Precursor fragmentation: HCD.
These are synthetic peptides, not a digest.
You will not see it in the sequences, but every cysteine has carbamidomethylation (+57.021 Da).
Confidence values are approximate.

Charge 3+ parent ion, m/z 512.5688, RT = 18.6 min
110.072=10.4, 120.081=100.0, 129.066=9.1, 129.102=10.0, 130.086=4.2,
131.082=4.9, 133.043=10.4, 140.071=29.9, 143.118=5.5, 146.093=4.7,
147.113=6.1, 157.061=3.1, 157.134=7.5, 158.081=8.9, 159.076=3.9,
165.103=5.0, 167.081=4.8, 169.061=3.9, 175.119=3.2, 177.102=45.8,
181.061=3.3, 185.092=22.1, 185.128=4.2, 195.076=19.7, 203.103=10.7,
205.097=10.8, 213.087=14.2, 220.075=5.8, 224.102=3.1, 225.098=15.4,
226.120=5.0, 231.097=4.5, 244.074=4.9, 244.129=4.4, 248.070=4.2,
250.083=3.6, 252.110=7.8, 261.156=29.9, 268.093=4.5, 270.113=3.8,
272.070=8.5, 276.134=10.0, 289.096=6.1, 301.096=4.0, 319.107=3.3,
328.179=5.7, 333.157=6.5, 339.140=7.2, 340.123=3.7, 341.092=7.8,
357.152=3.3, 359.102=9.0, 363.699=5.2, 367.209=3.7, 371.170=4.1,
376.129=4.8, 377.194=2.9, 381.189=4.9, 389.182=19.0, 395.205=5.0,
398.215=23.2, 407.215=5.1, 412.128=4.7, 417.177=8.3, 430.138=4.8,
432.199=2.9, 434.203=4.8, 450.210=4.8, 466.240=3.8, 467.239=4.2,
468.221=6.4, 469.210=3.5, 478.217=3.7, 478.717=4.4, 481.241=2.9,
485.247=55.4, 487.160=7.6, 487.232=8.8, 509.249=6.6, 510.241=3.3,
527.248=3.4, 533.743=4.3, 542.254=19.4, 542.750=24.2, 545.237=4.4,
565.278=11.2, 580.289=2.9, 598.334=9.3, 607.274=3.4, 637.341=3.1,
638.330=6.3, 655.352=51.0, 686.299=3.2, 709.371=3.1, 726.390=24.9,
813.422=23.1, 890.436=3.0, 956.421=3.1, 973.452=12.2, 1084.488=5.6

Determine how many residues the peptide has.
14 amino acid residues.

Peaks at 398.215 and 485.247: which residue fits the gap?
The match is serine (S): gap 87.032, residue mass 87.032.

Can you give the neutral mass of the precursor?
Multiplying (m/z − 1.00728) by 3 gives a neutral mass of 1534.685 Da.

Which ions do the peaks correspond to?
120.08 (imm(F)) | 485.25 (y_4) | 655.35 (y_6) | 177.10 (int GF-CO) | 261.16 (y_2) | 726.39 (y_7) | 542.75 (y_10-NH3 2+) | 398.22 (y_3) | 813.42 (y_8) | 542.25 (y_10-H2O 2+) | 225.10 (int SH) | 213.09 (b_2-H2O) | 973.45 (y_9) | 205.10 (int GF) | 203.10 (a_2) | 133.04 (imm(C(cam))) | 110.07 (imm(H)) | 276.13 (int FQ) | 129.10 (y_1-H2O) | 598.33 (y_5) | 129.07 (int AG) | 487.23 (y_9 2+) | 417.18 (b_4-H2O) | 252.11 (int HN) | 339.14 (int SHN) | 333.16 (int GFQ) | 468.22 (y_4-NH3) | 638.33 (y_6-NH3) | 289.10 (int QC) | 147.11 (y_1) | 220.08 (int CS-CO) | 328.18 (y_6 2+) | 1084.49 (y_10-NH3) | 363.70 (y_7 2+) | 407.22 (y_8 2+) | 395.21 (int GISH) | 381.19 (y_3-NH3) | 131.08 (y_2 2+) | 376.13 (int QCS) | 434.20 (int TGFQ) | 231.10 (b_2) | 545.24 (b_5-H2O) | 244.13 (y_2-NH3) | 478.72 (y_9-NH3 2+) | 130.09 (y_1-NH3) | 248.07 (int CS) | 467.24 (y_4-H2O) | 301.10 (int CSA-H2O) | 159.08 (int TG) | 319.11 (int CSA) | 956.42 (y_9-NH3) | 637.34 (y_6-H2O)

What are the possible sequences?
ETGFQCSAGISHNK
Conf.: firm, 99%
Also possible: none

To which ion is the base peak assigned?
m/z 120.081 is assigned as imm(F), that is, the immonium ion of phenylalanine.

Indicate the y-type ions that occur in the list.
y1, y2, y3, y4, y5, y6, y7, y8 and y9.